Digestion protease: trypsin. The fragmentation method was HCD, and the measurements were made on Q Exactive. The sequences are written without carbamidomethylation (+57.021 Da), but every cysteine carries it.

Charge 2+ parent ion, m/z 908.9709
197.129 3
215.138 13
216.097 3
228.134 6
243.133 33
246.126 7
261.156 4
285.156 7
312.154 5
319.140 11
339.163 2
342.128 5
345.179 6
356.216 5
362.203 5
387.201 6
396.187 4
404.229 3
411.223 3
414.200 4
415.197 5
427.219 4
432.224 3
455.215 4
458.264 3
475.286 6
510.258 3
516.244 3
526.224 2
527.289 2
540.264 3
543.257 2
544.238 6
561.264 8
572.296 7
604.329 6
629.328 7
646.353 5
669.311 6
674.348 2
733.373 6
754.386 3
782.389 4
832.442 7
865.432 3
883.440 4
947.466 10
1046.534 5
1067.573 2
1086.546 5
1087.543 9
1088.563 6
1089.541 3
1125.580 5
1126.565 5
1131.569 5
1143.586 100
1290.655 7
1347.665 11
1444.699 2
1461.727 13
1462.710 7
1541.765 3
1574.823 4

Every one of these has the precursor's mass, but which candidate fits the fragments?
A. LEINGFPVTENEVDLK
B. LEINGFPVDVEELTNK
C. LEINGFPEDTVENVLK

B fits best. Matching b and y ions: 12 for A, 18 for B and 11 for C.

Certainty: very high, 99%
Assigned peaks:
| m/z | ion |
|---|---|
| 197.129 | internal PV |
| 215.138 | a2 |
| 216.097 | internal TN |
| 228.134 | internal IN |
| 243.133 | b2 |
| 261.156 | y2 |
| 285.156 | internal ING |
| 312.154 | internal PVD |
| 319.140 | internal NGF |
| 345.179 | y3-NH3 |
| 356.216 | b3 |
| 362.203 | y3 |
| 411.223 | internal PVDV |
| 414.200 | internal EING |
| 432.224 | internal INGF |
| 458.264 | y4-NH3 |
| 475.286 | y4 |
| 510.258 | b5-NH3 |
| 527.289 | b5 |
| 540.264 | internal PVDVE |
| 572.296 | y10 2+ |
| 604.329 | y5 |
| 646.353 | a6 |
| 669.311 | internal PVDVEE |
| 674.348 | b6 |
| 733.373 | y6 |
| 754.386 | b7-NH3 |
| 832.442 | y7 |
| 947.466 | y8 |
| 1046.534 | y9 |
| 1125.580 | y10-H2O |
| 1126.565 | y10-NH3 |
| 1143.586 | y10 |
| 1290.655 | y11 |
| 1347.665 | y12 |
| 1444.699 | y13-NH3 |
| 1461.727 | y13 |
| 1574.823 | y14 |